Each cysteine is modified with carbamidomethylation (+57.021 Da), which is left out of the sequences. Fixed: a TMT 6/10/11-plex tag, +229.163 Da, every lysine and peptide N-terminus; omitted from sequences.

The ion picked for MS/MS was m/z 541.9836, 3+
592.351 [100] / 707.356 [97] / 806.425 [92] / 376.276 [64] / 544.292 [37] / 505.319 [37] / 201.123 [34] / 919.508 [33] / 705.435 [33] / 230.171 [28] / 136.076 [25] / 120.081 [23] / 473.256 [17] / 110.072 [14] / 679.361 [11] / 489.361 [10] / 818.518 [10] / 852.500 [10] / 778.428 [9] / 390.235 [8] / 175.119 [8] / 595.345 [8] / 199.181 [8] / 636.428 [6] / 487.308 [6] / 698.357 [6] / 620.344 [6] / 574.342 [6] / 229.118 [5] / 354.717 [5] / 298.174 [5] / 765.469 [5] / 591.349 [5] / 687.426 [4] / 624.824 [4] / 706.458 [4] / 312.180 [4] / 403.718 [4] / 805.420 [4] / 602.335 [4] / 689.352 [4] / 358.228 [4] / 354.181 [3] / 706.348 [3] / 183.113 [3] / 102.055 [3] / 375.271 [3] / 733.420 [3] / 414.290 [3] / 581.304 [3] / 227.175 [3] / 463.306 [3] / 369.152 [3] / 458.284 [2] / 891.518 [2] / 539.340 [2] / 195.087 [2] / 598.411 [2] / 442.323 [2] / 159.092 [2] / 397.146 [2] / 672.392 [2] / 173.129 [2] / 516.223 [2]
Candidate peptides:
  QDAYVLLSEK (firm, 99%)
PTMs: only the fixed ones | Monoisotopic mass: 1622.9285 Da | Share of listed intensity explained: 78% | Backbone bonds with an ion: 9 of 9 | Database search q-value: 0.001 | Organism: Mus musculus | Observed mass: 1622.929 Da | Specificity: one end was not made by the enzyme | Stretches of unproven order: none
Marked peaks:
  376.276 y1 +K
  505.319 y2 +E
  592.351 y3 +S
  705.435 y4 +L
  818.518 y5 +L
  358.228 b1 +Q
  473.256 b2 +D
  544.292 b3 +A
  707.356 b4 +Y
  806.425 b5 +V
  919.508 b6 +L
  487.308 y2-H2O
  574.342 y3-H2O
  687.426 y4-H2O
  689.352 b4-H2O
  679.361 a4
  778.428 a5
  891.518 a6
  173.129 LS-CO internal
  183.113 LS-H2O internal
  199.181 LL-CO internal
  201.123 LS internal
  227.175 LL internal
  102.055 immonium E
  136.076 immonium Y
  230.171 intact tag

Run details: The origin of the sample is Mus musculus. The study asks how loss of the tRNA-modifying Elongator subunit Elp3 changes the proteome of mouse bone marrow myeloid progenitors. Three pooled control (Elp3fl/fl) and three Elp3-deficient (Elp3fl/fl vav-iCre) samples were labelled with TMT 6-plex, combined and analysed together. Conditions of this sample: material: bone marrow myeloid progenitor cells (Lineage- Sca1- Kit+); genotypes mixed: control (Elp3 floxed) and Elp3-deficient (Elp3 floxed vav-iCre), 3 each. The enzyme used for digestion was trypsin. The peptides were measured on Q Exactive.